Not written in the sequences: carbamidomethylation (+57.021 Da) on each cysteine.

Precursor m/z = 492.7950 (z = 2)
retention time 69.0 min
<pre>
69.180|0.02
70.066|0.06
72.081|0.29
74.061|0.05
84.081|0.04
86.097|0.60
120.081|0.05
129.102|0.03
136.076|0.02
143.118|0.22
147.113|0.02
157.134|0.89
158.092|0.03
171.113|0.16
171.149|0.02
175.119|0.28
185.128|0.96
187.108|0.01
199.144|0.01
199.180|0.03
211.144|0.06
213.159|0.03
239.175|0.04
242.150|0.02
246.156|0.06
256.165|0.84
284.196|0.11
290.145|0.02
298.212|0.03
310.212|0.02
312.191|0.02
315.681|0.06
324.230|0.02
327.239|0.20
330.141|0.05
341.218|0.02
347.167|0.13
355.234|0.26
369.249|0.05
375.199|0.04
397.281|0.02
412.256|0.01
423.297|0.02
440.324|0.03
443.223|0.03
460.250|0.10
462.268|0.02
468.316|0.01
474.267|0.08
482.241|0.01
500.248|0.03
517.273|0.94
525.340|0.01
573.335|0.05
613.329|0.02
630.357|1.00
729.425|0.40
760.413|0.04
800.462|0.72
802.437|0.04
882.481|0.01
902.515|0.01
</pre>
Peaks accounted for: 175.119 is y1, 290.145 is y2, 347.167 is y3, 460.250 is y4, 517.273 is y5, 630.357 is y6, 315.681 is y6++, 729.425 is y7, 800.462 is y8, 185.128 is b2, 256.165 is b3, 355.234 is b4, 468.316 is b5, 525.340 is b6, 158.092 is y1-NH3, 330.141 is y3-NH3, 443.223 is y4-NH3, 500.248 is y5-NH3, 613.329 is y6-NH3, 157.134 is a2, 327.239 is a4, 440.324 is a5, 143.118 is internal-AV-CO, 171.113 is internal-AV, 213.159 is internal-VL, 284.196 is internal-LAV, 341.218 is internal-AVLG, 397.281 is internal-LAVL, 72.081 is imm(V), 86.097 is imm(L/I)
Assignment: ALAVLGLGDR
Certainty: very high
Modifications: none
Molecular formula: C43H77N13O13
Precursor mass error: -0.9 ppm
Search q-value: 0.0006
Peptide ends: one end was not made by the enzyme

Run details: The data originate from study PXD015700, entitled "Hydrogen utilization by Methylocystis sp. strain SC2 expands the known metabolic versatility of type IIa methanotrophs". Species: Methylocystis hydrogenophila. The proteins underwent trypsin digestion. Instrument of acquisition: Q Exactive.